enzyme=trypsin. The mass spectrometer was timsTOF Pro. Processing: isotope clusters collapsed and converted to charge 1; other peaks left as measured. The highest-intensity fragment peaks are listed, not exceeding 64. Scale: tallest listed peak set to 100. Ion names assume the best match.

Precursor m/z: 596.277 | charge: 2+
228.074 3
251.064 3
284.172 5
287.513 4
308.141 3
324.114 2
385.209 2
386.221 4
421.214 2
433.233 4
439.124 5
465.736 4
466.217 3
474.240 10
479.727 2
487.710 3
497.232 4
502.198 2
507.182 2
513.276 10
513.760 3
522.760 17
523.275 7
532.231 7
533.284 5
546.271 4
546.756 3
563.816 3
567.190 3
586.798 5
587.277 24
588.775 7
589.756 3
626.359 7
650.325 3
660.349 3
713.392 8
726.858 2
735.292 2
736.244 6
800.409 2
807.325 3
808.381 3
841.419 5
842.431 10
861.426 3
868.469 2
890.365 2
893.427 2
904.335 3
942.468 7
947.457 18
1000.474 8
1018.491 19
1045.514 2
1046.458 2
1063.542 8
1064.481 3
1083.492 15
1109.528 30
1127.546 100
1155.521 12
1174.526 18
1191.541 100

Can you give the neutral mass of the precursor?
1190.539 Da [(m/z − 1.00728) × 2].

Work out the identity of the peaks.
284.17 y2+, 474.24 y8++, 502.20 b5-CH4SO+, 513.28 y4+, 513.76 y9-H2O++, 522.76 y9++, 587.28 p-H2O++, 626.36 y5+, 713.39 y6+, 807.33 b7+, 890.37 b8-H2O+, 947.46 y8+, 1191.54 p+

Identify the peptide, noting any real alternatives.
M[+15.9949]PSM[+15.9949]SIQTHK, 99%

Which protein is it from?
AHNAK nucleoprotein (Ahnak, A0ABK0LFP9), residues 1718 to 1727.

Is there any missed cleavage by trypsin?
No.

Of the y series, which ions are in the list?
y2, y4, y5, y6, y8 and y9.

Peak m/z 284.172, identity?
You are looking at y2+ at m/z 284.172, which corresponds to the last 2 residues (HK), charge 1+.